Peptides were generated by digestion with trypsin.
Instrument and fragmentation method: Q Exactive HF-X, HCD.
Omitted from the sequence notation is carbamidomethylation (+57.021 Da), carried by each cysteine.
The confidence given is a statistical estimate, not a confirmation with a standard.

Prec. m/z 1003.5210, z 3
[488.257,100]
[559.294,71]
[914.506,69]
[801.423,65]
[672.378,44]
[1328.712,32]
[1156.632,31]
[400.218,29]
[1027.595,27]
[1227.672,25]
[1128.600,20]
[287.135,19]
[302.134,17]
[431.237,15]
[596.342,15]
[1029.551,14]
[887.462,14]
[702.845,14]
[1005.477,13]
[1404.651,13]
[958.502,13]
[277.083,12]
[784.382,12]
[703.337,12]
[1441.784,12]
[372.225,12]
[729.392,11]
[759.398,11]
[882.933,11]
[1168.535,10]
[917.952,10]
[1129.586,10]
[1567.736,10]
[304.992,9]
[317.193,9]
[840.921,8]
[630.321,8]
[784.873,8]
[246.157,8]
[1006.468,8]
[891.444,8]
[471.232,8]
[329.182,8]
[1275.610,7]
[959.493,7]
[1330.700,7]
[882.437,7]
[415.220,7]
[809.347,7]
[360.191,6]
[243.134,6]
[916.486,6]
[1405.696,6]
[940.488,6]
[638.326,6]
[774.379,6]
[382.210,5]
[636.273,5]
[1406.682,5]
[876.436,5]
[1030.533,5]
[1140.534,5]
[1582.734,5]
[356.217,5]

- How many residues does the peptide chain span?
  Peptide length = 29 residues.

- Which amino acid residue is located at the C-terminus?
  R, arginine.

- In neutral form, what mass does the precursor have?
  A neutral mass of 3007.541 Da follows from (m/z − 1.00728) × 3.

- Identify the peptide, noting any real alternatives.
    IASGAPVYQAAVM[Oxidation]EYLTAEILELAGNAAR: 0.99

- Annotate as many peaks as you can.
  int EI	243.134
y2	246.157
int M[Oxidation]E	277.083
int ASGA	287.135
int TAE	302.134
y3	317.193
b4	329.182
int EIL	356.217
int PVY	360.191
a5	372.225
b5-H2O	382.210
b5	400.218
int LTAE	415.220
y4	431.237
y5-NH3	471.232
y5	488.257
y6	559.294
b7	596.342
int PVYQAA	630.321
y7	672.378
b8	759.398
y8	801.423
b9	887.462
y9	914.506
b10-H2O	940.488
b10	958.502
y10	1027.595
b11	1029.551
b12	1128.600
y11	1156.632
y12	1227.672
y13	1328.712
y14	1441.784
b15	1567.736

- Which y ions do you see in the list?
  y2, y3, y4, y5, y6, y7, y8, y9, y10, y11, y12, y13 and y14.